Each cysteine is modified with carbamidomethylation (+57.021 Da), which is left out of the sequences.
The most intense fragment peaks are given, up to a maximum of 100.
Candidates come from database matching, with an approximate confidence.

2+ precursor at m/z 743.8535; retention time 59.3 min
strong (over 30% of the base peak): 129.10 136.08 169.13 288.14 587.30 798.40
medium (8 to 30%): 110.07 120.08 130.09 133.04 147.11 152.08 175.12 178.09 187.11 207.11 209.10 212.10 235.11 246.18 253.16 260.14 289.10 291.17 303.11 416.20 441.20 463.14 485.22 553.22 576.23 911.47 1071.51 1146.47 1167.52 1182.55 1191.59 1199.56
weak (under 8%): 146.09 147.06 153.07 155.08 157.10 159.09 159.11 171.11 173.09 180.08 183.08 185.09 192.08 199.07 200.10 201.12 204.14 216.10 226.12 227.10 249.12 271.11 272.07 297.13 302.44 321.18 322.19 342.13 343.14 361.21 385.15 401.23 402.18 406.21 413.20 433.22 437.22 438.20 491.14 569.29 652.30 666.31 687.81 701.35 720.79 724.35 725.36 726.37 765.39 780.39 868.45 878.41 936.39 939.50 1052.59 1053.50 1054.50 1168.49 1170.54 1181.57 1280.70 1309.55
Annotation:
147.11 y1+
246.18 y2+
361.21 y3+
587.30 y5+
701.35 y6+
798.40 y7+
911.47 y8+
1071.51 y9+
1199.56 y10+
157.10 b1+
288.14 b2+
416.20 b3+
576.23 b4+
130.09 y1-NH3+
569.29 y5-H2O+
780.39 y7-H2O+
1053.50 y9-H2O+
1054.50 y9-NH3+
1181.57 y10-H2O+
1182.55 y10-NH3+
129.10 a1+
260.14 a2+
212.10 internal PN
227.10 internal PE
289.10 internal QC
342.13 internal PED
402.18 internal QCL
438.20 internal PNPE
441.20 internal PEDV
485.22 internal CLPN
553.22 internal PNPED
652.30 internal PNPEDV
133.04 imm C(cam)
Potential peptides:
1) (carb)-LMQCLPNPEDVK, 85%
Mods: carbamylation on the N-terminus | Precursor mass error: -2.1 ppm | Share of listed intensity explained: 50% | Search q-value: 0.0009 | Stretches of unproven order: P8-E9

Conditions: The sample was sourced from Homo sapiens. Human fingertip amputations were treated with a silicone finger cap with a reservoir from which wound fluid was collected at regular intervals during regeneration. Wound fluid proteomes were profiled by gel-based LC-MS/MS to characterize four clinically defined regeneration phases (coagulation, hypergranulation, proliferation, epithelialization). Each wound fluid sample was separated on a gel and cut into several regions that were measured separately. The digesting enzyme was trypsin. Instrument = Q Exactive HF.